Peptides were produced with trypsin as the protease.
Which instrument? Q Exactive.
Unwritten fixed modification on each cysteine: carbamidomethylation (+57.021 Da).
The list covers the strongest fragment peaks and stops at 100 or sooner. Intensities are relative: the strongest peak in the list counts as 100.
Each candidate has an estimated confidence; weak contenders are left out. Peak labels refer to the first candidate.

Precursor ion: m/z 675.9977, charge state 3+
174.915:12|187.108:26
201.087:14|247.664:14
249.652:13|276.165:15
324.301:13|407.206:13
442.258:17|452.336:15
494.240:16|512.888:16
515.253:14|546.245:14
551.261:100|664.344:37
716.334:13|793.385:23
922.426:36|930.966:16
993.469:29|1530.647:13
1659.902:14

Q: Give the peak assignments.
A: [(276.165, "y2 +TR"), (407.206, "y3 +M"), (494.240, "y4 +S"), (551.261, "y5 +G"), (664.344, "y6 +L"), (793.385, "y7 +E"), (922.426, "y8 +E"), (993.469, "y9 +A"), (515.253, "b5"), (187.108, "a2"), (201.087, "int. AE")]

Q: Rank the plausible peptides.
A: DVQTALYEIAEELGSMTR (confidence 0.99)